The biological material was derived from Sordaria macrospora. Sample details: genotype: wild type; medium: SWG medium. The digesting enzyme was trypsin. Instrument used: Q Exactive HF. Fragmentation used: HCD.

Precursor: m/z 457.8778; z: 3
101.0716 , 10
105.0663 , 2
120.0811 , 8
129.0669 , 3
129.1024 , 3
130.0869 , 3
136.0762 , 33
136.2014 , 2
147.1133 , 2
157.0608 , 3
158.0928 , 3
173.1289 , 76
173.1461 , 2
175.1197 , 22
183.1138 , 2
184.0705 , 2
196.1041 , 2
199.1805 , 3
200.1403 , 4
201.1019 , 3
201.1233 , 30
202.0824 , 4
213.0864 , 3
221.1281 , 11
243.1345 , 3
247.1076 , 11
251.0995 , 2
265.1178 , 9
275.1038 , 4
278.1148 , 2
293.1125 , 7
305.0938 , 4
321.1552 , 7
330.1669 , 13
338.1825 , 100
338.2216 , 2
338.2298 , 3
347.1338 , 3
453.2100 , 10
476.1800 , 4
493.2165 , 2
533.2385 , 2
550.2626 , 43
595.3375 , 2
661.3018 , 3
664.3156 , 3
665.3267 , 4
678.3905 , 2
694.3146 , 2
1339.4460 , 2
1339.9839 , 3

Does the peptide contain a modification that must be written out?
No, there is none to report.

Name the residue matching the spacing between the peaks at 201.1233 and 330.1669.
A residue mass of 129.0426, that of glutamate (E), matches the observed gap of 129.0436.

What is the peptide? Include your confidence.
{"SLEYNSQPDYR": "high, 99%"}

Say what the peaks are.
338.1825: y2 | 173.1289: a2 | 550.2626: y4 | 136.0762: immonium Y | 201.1233: b2 | 175.1197: y1 | 330.1669: b3 | 101.0716: immonium Q | 453.2100: y3 | 265.1178: internal EY-28 | 293.1125: internal EY | 321.1552: y2-17 | 275.1038: internal EY-18 | 202.0824: internal NS | 158.0928: y1-17 | 243.1345: internal LE | 661.3018: y5-17 | 213.0864: internal PD | 533.2385: y4-17 | 183.1138: b2-18 | 278.1148: internal YN | 184.0705: internal NS-18